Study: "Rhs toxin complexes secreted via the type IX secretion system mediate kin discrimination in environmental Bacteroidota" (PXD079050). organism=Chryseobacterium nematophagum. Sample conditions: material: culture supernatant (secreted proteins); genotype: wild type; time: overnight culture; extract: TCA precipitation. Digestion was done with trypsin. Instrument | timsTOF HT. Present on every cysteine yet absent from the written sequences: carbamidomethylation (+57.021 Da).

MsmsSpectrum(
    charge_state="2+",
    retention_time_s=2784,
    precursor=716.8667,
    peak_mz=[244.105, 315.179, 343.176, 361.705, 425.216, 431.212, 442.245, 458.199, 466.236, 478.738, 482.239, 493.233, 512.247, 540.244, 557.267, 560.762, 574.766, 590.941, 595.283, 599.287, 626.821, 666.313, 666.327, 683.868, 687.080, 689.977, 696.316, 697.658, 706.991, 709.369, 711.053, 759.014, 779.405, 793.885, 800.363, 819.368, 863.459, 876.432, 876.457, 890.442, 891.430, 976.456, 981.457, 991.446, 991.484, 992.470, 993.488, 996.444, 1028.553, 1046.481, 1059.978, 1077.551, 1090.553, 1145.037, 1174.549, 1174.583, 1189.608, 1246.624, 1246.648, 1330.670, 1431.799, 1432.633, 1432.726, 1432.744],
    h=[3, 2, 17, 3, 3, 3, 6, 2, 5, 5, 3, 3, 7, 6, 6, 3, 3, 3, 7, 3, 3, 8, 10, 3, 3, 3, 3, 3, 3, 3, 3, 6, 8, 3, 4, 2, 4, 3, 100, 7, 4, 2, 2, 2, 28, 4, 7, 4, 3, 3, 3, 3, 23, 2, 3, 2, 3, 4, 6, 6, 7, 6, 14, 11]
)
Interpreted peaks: 244.105 -> b2, 315.179 -> a3, 343.176 -> b3, 442.245 -> b4, 466.236 -> y3, 557.267 -> b5, 595.283 -> y4, 666.327 -> y5, 779.405 -> y6, 876.457 -> y7, 991.484 -> y8, 1090.553 -> y9, 1246.648 -> y11, 1432.726 -> precursor
Peptide candidates:
- WGVVDPLAEQYR (0.99)
Modifications: none | Elemental formula: C66H97N17O19 | Monoisotopic mass: 1431.7147 Da | Mass error: +2.9 ppm | Share of listed intensity explained: 55% | Bonds covered: 9 of 11 | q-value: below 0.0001 | Taxon: Chryseobacterium nematophagum | Observed mass: 1431.719 Da